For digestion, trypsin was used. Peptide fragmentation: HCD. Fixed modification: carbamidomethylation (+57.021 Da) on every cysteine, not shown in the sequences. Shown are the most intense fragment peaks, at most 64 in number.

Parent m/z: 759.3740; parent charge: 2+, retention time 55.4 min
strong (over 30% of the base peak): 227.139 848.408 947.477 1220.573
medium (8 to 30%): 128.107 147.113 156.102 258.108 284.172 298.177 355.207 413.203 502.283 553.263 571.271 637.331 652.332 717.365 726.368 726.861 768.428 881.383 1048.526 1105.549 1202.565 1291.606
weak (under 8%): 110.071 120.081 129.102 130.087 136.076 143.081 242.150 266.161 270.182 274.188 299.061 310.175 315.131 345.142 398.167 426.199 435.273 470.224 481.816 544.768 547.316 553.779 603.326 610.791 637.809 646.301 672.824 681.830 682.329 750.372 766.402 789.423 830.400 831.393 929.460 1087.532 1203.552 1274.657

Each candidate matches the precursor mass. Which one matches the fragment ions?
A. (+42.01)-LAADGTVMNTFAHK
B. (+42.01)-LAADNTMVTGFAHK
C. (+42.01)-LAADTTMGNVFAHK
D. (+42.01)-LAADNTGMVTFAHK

Candidate A: (+42.01)-LAADGTVMNTFAHK.

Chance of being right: 99%
Fragment assignments: {"110.071": "Imm-H", "120.081": "Imm-F", "128.107": "a1", "129.102": "y1-H2O", "130.087": "y1-NH3", "143.081": "internal AA", "147.113": "y1", "156.102": "b1", "227.139": "b2", "258.108": "internal AAD", "266.161": "y2-H2O", "270.182": "a3", "284.172": "y2", "298.177": "b3", "315.131": "internal AADG", "345.142": "internal ADGT", "355.207": "y3", "413.203": "b4", "470.224": "b5", "502.283": "y4", "544.768": "y10-NH3^2", "553.263": "b6-H2O", "571.271": "b6", "603.326": "y5", "610.791": "y11^2", "646.301": "y12^2", "652.332": "b7-H2O", "672.824": "y13-H2O^2", "681.830": "y13^2", "717.365": "y6", "750.372": "precursor-H2O^2", "830.400": "y7-H2O", "848.408": "y7", "929.460": "y8-H2O", "947.477": "y8", "1048.526": "y9", "1087.532": "y10-H2O", "1105.549": "y10", "1202.565": "y11-H2O", "1203.552": "y11-NH3", "1220.573": "y11", "1291.606": "y12"}